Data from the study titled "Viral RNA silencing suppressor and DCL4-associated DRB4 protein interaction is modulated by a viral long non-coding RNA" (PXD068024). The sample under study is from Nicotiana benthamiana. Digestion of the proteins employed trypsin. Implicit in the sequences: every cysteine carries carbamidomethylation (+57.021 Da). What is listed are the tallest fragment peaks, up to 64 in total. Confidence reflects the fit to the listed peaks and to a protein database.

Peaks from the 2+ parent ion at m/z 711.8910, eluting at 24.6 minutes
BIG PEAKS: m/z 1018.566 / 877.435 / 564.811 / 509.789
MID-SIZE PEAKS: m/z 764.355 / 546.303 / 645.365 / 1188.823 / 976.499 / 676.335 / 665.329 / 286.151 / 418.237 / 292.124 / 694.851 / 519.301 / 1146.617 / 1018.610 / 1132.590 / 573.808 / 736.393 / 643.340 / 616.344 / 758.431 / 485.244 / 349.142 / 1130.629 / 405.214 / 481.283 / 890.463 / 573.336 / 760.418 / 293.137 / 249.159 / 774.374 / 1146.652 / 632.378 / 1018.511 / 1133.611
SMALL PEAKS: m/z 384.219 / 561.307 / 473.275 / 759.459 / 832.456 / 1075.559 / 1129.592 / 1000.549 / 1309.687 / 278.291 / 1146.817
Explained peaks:
418.237	y(4)
546.303	y(5)
645.365	y(6)
1018.566	y(9)
509.789	y(9)++
1146.617	y(10)
573.808	y(10)++
1309.687	y(11)
405.214	b(3)
665.329	b(5)
1000.549	y(9)-H2O
1129.592	y(10)-NH3
564.811	y(10)-H2O++
485.244	b(4)-NH3
760.418	b(6)-H2O
1132.590	b(10)-NH3
249.159	a(2)
473.275	PYLV internal
Top candidate: LYQPYLVQGSVR (0.99)
Formula: C66H103N17O18 | Mass error: +0.5 ppm | Precursor neutral mass: 1421.767 Da